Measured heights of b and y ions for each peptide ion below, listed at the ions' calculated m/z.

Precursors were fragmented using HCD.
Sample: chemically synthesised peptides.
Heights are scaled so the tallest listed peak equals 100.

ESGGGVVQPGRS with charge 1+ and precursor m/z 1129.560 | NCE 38
487.21 : 100.00 "b6"
416.23 : 99.02 "y4"
388.15 : 57.47 "b5"
1024.52 : 39.45 "b11"
1000.52 : 37.72 "y11"
586.28 : 31.57 "b7"
544.28 : 21.11 "y5"
913.48 : 20.39 "y10"
714.34 : 16.08 "b8"
643.35 : 15.36 "y6"
262.15 : 12.40 "y2"
274.10 : 5.74 "b3"
856.46 : 5.66 "y9"
331.12 : 5.58 "b4"
799.44 : 4.62 "y8"
742.42 : 4.60 "y7"
217.08 : 4.35 "b2"
319.17 : 4.33 "y3"

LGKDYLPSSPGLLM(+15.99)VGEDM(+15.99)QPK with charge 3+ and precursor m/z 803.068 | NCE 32
820.35 : 100.00 "y7"
690.38 : 74.12 "b6"
919.42 : 57.03 "y8"
244.17 : 43.43 "y2"
723.85 : 34.84 "y13^2+"
577.30 : 29.57 "b5"
1115.57 : 25.44 "b11"
519.26 : 22.02 "y4"
414.23 : 20.69 "b4"
961.50 : 20.65 "b9"
1066.45 : 19.49 "y9"
147.11 : 17.03 "y1"
763.33 : 16.00 "y6"
1228.66 : 15.37 "b12"
634.29 : 14.03 "y5"
859.41 : 12.00 "y16^2+"
767.37 : 10.31 "y14^2+"

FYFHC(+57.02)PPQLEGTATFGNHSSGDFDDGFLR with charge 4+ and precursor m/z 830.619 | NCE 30
1000.94 : 100.00 "y19^2+"
755.30 : 78.03 "b5"
492.29 : 75.63 "y4"
1077.46 : 67.77 "b8"
886.39 : 58.84 "y16^2+"
921.91 : 55.47 "y17^2+"
1215.53 : 55.42 "y11"
539.23 : 55.37 "b8^2+"
835.86 : 51.42 "y15^2+"
869.42 : 47.49 "y7"
607.32 : 43.73 "y5"
1065.46 : 40.11 "y20^2+"
762.33 : 37.77 "y14^2+"
1128.50 : 33.11 "y10"
595.78 : 32.57 "b9^2+"
852.35 : 31.05 "b6"
175.12 : 31.01 "y1"
426.68 : 27.10 "b6^2+"
1122.00 : 24.67 "y21^2+"
311.14 : 23.32 "b2"
972.43 : 22.78 "y18^2+"
676.80 : 22.77 "y12^2+"
1352.59 : 22.46 "y12"
1041.46 : 20.06 "y9"
722.35 : 13.57 "y6"
475.20 : 11.83 "b7^2+"
823.38 : 9.84 "y23^3+"
660.30 : 9.42 "b10^2+"
378.15 : 9.11 "b5^2+"
288.20 : 6.13 "y2"

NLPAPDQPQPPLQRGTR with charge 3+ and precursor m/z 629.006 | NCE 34
829.44 : 100.00 "y15^2+"
745.40 : 81.59 "y13^2+"
639.36 : 71.58 "y11^2+"
575.33 : 46.02 "y10^2+"
780.92 : 20.12 "y14^2+"
696.87 : 18.08 "y12^2+"
462.77 : 11.40 "y8^2+"
228.13 : 9.22 "b2"
175.12 : 5.98 "y1"
924.54 : 5.02 "y8"
325.19 : 3.46 "b3"
526.80 : 2.89 "y9^2+"
1149.65 : 2.05 "y10"
333.19 : 1.91 "y3"
833.42 : 0.84 "b8"
827.48 : 0.79 "y7"
414.25 : 0.78 "y7^2+"
276.17 : 0.67 "y2"

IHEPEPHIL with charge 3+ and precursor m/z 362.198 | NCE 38
251.15 : 100.00 "b2"
380.19 : 55.43 "b3"
132.10 : 20.77 "y1"
382.24 : 15.89 "y3"
479.30 : 8.87 "y4"
477.25 : 7.43 "b4"

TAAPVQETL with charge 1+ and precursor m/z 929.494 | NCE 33
686.37 : 100.00 "y6"
341.18 : 48.63 "b4"
244.13 : 45.46 "b3"
233.15 : 42.41 "y2"
490.25 : 36.67 "y4"
173.09 : 33.89 "b2"
757.41 : 31.32 "y7"
440.25 : 23.17 "b5"
568.31 : 21.23 "b6"
697.35 : 16.72 "b7"

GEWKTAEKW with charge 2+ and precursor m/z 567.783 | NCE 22
474.75 : 100.00 "y7^2+"
930.47 : 64.01 "b8"
802.37 : 53.56 "b7"
205.10 : 48.68 "y1"
634.32 : 31.32 "y5"
948.49 : 30.05 "y7"
465.74 : 29.49 "b8^2+"
762.41 : 22.97 "y6"
333.19 : 18.49 "y2"
187.07 : 14.87 "b2"
673.33 : 10.03 "b6"
462.23 : 9.21 "y3"
533.27 : 8.80 "y4"
373.15 : 8.00 "b3"

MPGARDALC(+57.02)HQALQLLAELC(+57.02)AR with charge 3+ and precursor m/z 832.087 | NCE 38
619.28 : 100.00 "b11^2+"
832.43 : 94.73 "y7"
654.80 : 89.94 "b12^2+"
945.52 : 60.60 "y8"
719.35 : 58.54 "y6"
1257.70 : 54.54 "y11"
972.44 : 53.08 "b9"
555.25 : 53.03 "b10^2+"
1073.58 : 51.61 "y9"
1186.66 : 46.53 "y10"
175.12 : 37.74 "y1"
519.27 : 37.04 "y4"
1109.50 : 33.64 "b10"
775.37 : 33.13 "b14^2+"
711.34 : 31.15 "b13^2+"
812.41 : 30.15 "b8"
648.31 : 24.41 "y5"
1385.76 : 12.94 "y12"
628.29 : 11.73 "b6"
831.91 : 11.22 "b15^2+"
486.72 : 10.67 "b9^2+"
699.32 : 9.62 "b7"
406.19 : 7.80 "y3"
246.16 : 7.73 "y2"
1182.11 : 7.40 "y21^2+"
513.26 : 7.18 "b5"
888.46 : 6.96 "b16^2+"

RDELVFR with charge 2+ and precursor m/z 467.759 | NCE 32
175.12 : 100.00 "y1"
613.33 : 77.39 "b5"
778.41 : 48.71 "y6"
663.38 : 40.99 "y5"
760.40 : 35.18 "b6"
514.26 : 33.74 "b4"
534.34 : 27.15 "y4"
272.14 : 21.06 "b2"
401.18 : 20.89 "b3"
322.19 : 10.74 "y2"
421.26 : 8.01 "y3"

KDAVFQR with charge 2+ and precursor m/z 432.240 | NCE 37
175.12 : 100.00 "y1"
735.38 : 66.26 "y6"
620.35 : 54.44 "y5"
450.25 : 18.92 "y3"
549.31 : 13.11 "y4"
303.18 : 7.79 "y2"
244.13 : 7.09 "b2"

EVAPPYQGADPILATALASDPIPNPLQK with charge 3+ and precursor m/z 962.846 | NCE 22
906.54 : 100.00 "y8"
696.40 : 68.51 "y6"
1108.60 : 45.58 "y10"
1179.64 : 26.88 "y11"
1021.57 : 26.03 "y9"
485.31 : 19.51 "y4"
147.11 : 16.88 "y1"
1351.69 : 7.40 "b13"
453.77 : 6.85 "y8^2+"
785.38 : 5.79 "b7"
913.44 : 5.16 "b9"
275.17 : 4.68 "y2"
300.16 : 4.39 "b3"

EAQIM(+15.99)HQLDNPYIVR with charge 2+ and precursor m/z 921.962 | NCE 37
761.43 : 100.00 "y6"
329.15 : 59.23 "b3"
1117.60 : 57.13 "y9"
989.54 : 53.61 "y8"
1254.66 : 49.05 "y10"
647.39 : 41.85 "y5"
876.46 : 34.91 "y7"
175.12 : 33.42 "y1"
627.83 : 17.96 "y10^2+"
274.19 : 16.42 "y2"
442.23 : 9.06 "b4"
387.27 : 7.93 "y3"
201.09 : 4.31 "b2"
550.33 : 2.97 "y4"
589.27 : 2.84 "b5"
726.32 : 2.62 "b6"
854.38 : 2.58 "b7"
1196.54 : 2.57 "b10"
1401.69 : 2.37 "y11"

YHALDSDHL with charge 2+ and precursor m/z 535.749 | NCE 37
301.13 : 100.00 "b2"
269.16 : 40.94 "y2"
770.37 : 36.87 "y7"
372.17 : 26.61 "b3"
454.22 : 19.69 "y8^2+"
699.33 : 15.15 "y6"
586.25 : 14.21 "y5"
471.22 : 12.45 "y4"
802.34 : 8.68 "b7"
384.19 : 6.38 "y3"
600.28 : 3.09 "b5"
485.25 : 2.34 "b4"
907.43 : 2.24 "y8"
132.10 : 0.57 "y1"